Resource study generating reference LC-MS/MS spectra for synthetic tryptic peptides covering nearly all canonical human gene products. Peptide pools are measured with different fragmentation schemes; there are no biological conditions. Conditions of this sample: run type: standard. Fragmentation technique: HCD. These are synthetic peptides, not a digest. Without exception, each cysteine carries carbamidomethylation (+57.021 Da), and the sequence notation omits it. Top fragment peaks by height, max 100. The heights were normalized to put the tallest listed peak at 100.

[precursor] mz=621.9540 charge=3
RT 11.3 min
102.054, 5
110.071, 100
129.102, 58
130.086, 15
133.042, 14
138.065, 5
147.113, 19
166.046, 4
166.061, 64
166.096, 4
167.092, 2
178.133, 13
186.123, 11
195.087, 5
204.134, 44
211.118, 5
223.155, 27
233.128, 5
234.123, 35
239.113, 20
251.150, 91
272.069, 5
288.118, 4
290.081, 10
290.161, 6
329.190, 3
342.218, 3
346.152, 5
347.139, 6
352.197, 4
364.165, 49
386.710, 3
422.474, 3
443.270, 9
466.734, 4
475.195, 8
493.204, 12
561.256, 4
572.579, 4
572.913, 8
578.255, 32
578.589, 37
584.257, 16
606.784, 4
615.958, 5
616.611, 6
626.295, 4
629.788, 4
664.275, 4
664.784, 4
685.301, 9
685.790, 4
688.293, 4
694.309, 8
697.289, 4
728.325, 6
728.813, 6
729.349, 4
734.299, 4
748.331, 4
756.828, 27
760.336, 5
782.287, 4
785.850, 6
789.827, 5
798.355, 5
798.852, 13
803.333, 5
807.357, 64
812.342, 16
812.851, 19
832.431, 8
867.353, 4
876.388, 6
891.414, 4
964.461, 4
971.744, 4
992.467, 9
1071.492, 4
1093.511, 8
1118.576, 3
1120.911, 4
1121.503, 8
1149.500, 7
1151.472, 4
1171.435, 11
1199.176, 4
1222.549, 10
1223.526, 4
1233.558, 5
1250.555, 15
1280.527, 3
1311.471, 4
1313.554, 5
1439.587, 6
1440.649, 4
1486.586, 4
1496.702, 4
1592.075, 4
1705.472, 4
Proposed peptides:
1. IHTGKRPYECEECGK (confident, 99%)
Chemical formula: C77H122N24O26S2; Error: -0.1 ppm; Order not fixed by the main ion series: P7-E9, C10-E11
Ion assignments:
102.054,imm E
110.071,imm H
129.102,y1-H2O
130.086,y1-NH3
133.042,imm C(cam)
147.113,y1
186.123,y2-H2O
204.134,y2
211.118,int(HT-CO)
223.155,a2
239.113,int(HT)
251.150,b2
272.069,int(EC-H2O)
290.081,int(EC)
346.152,y3-H2O
347.139,y3-NH3
352.197,b3
364.165,y3
443.270,int(TGKR)
475.195,y4-H2O
493.204,y4
584.257,y14^3+
615.958,parent-H2O^3+
664.275,y10^2+
728.325,y11^2+
748.331,y12-NH3^2+
756.828,y12^2+
782.287,y6
798.355,y13-H2O^2+
798.852,y13-NH3^2+
807.357,y13^2+
1171.435,y9